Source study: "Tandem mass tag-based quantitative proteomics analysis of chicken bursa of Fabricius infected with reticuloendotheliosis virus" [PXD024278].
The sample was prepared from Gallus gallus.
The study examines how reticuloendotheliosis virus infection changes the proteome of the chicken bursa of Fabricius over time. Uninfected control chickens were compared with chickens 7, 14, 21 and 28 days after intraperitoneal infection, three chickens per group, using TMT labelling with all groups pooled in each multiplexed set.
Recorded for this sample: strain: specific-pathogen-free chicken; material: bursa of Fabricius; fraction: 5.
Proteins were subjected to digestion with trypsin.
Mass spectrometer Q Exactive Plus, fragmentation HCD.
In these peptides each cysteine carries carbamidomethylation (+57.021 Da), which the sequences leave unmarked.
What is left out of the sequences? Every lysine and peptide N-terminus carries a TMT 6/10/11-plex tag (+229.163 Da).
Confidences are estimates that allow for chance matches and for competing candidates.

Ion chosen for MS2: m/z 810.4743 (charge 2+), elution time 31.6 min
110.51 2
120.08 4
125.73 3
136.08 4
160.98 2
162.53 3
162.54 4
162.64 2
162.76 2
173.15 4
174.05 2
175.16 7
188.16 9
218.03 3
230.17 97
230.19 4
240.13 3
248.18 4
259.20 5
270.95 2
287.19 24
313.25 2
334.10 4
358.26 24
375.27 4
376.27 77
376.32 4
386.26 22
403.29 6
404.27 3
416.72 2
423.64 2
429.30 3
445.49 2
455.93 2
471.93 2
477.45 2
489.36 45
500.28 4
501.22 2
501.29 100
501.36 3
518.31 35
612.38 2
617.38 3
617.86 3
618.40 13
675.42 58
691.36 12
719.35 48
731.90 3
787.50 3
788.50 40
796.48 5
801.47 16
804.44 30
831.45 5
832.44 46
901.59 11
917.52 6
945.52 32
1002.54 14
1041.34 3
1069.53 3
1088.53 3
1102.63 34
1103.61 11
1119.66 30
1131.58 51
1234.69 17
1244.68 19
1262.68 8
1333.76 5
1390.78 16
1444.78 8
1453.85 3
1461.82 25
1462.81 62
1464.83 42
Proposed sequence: GVDW(diox)ILGEIK
How sure: 0.90
Competing matches: -
Modifications: dioxidation on W4 | Molecular formula: C69[13C]8H124N14[15N]2O21 | Calculated monoisotopic mass: 1618.9336 Da | Intensity explained: 71% | Bond coverage: 9 of 9 | Protein: NADH:ubiquinone oxidoreductase core subunit V1 (NDUFV1, A0A8V0ZN13) | Protein positions: 68-77 | Species: Gallus gallus | Stretches of unproven order: none
Fragment annotation: b3 (501.29); whole tag (230.17); y1 (376.27); y4 (675.42); b8 (1131.58); b4 (719.35); b5 (832.44); y2 (489.36); y5 (788.50); y7-17 (1102.63); b6 (945.52); a5 (804.44); y7 (1119.66); b1 (287.19); a2 (358.26); b2 (386.26); b9 (1244.68); y8 (1234.69); p-18^2+ (801.47); b7 (1002.54); y3 (618.40); a4 (691.36); y6 (901.59); a6 (917.52); y9 (1333.76); a1 (259.20); DW(diox) internal (334.10)